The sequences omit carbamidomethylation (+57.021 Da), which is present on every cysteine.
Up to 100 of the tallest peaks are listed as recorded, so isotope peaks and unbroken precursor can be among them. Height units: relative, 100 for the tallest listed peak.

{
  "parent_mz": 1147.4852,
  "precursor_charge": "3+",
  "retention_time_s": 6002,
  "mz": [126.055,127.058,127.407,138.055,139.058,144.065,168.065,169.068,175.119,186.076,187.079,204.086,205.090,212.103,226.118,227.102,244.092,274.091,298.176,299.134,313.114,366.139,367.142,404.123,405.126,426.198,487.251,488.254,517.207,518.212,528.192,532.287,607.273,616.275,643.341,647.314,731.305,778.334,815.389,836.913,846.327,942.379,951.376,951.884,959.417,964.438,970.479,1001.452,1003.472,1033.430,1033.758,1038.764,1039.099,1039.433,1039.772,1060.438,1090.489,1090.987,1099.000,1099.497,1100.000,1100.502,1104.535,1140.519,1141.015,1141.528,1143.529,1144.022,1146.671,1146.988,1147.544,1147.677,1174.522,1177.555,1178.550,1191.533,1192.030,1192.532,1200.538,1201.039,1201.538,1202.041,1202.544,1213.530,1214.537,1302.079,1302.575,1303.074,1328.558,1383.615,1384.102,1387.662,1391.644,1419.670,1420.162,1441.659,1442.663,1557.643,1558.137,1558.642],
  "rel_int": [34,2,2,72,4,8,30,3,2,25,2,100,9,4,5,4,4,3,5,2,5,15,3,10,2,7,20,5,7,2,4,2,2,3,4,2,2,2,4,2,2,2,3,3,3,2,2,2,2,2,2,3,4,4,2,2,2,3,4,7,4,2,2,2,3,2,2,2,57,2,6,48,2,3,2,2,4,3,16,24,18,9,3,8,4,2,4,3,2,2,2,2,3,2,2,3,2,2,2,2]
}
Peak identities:
ion	m/z
HexNAc fragment	138.055
HexNAc fragment isotope	139.058
HexNAc fragment	144.065
HexNAc-2H2O	168.065
HexNAc-2H2O isotope	169.068
HexNAc-H2O	186.076
HexNAc-H2O isotope	187.079
HexNAc	204.086
HexNAc isotope	205.090
b_2	244.092
HexHexNAc	366.139
HexHexNAc isotope	367.142
b_3	404.123
b_3 isotope	405.126
b_4	517.207
b_4 isotope	518.212
Hex2HexNAc	528.192
y_4	532.287
b_5	616.275
y_5	647.314
b_6	731.305
b_7	846.327
b_8-NH3	942.379
b_8	959.417
Y0^2	1099.000
Y0^2 isotope	1099.497
Y0^2 2nd isotope	1100.000
Y0^2 3rd isotope	1100.502
Y1^2	1200.538
Y1^2 isotope	1201.039
Y1^2 2nd isotope	1201.538
Y1^2 3rd isotope	1202.041
Y2^2	1302.079
Y2^2 isotope	1302.575
Y2^2 2nd isotope	1303.074
Peptide: DQCIVDDITYNVNDTFHK, glycosylated (about 1241 Da of glycan, composition uncertain), taking the precursor as the M+2 isotope peak
ID confidence: 90%

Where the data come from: Sample organism: Homo sapiens. The sample: material: intervertebral disc; extract: 4M guanidine hydrochloride extract, tryptic peptides; fraction: high pH reversed-phase fraction 2. The protease used was trypsin. Which instrument and fragmentation? Orbitrap Fusion Lumos and HCD.